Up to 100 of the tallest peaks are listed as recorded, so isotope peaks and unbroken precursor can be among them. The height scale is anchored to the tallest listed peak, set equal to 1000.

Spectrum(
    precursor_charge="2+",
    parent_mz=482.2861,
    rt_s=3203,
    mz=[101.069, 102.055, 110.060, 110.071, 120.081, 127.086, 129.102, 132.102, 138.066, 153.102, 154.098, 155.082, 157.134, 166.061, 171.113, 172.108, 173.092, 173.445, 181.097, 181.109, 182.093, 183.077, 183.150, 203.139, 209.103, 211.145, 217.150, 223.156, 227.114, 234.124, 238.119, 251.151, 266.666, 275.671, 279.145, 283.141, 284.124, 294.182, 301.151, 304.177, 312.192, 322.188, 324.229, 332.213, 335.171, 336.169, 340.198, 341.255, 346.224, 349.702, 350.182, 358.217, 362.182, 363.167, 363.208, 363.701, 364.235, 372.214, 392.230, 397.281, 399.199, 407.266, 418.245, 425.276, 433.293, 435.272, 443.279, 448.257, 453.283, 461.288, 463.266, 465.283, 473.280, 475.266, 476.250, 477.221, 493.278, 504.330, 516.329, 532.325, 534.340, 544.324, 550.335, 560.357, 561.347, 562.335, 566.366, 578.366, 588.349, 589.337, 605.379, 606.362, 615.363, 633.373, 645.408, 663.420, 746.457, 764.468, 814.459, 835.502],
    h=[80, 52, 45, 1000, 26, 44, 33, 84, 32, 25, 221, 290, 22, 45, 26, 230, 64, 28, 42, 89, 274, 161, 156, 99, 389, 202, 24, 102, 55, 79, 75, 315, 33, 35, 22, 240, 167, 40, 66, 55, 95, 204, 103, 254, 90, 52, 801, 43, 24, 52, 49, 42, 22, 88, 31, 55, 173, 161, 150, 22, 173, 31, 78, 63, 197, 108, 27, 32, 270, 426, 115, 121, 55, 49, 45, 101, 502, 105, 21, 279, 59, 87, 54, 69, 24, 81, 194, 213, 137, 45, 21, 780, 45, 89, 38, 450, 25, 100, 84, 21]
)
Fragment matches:
m/z 132.102: y1
m/z 203.139: y2
m/z 340.198: y3
m/z 453.283: y4
m/z 566.366: y5
m/z 663.420: y6
m/z 332.213: y6²⁺
m/z 764.468: y7
m/z 835.502: y8
m/z 301.151: b3
m/z 322.188: y3-H2O
m/z 435.272: y4-H2O
m/z 746.457: y7-H2O
m/z 182.093: b2-H2O
m/z 183.077: b2-NH3
m/z 283.141: b3-H2O
m/z 284.124: b3-NH3
m/z 493.278: b5-H2O
m/z 606.362: b6-H2O
m/z 372.214: b7-H2O²⁺
m/z 814.459: b8-H2O
m/z 101.069: a1
m/z 172.108: a2
m/z 473.280: precursor-H2O²⁺
m/z 155.082: internal-AT-H2O
m/z 173.092: internal-AT
m/z 181.109: internal-HA-CO
m/z 183.150: internal-PL-CO
m/z 209.103: internal-HA
m/z 211.145: internal-PL
m/z 223.156: internal-LH-CO
m/z 251.151: internal-LH
m/z 294.182: internal-TPL-H2O
m/z 312.192: internal-TPL
m/z 324.229: internal-PLL
m/z 364.235: internal-LLH
m/z 425.276: internal-TPLL
m/z 461.288: internal-PLLH
m/z 532.325: internal-PLLHA
m/z 110.071: H immonium
Proposed peptide: QATPLLHAL
P(correct): 99%
Alternative assignments: none in contention
Mods: none; Formula: C44H74N12O12; Precursor error: +2.8 ppm; Bonds covered: 8 of 8; Source protein: E3 ubiquitin-protein ligase HUWE1 (HUWE1, Q7Z6Z7); Location: 888-896; Species: Homo sapiens; Measured neutral mass: 962.558 Da; Residues whose order the peaks leave open: none

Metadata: The sample comes from Homo sapiens. Take into account that no protease digestion was applied to these peptides. Data were collected on Orbitrap Fusion.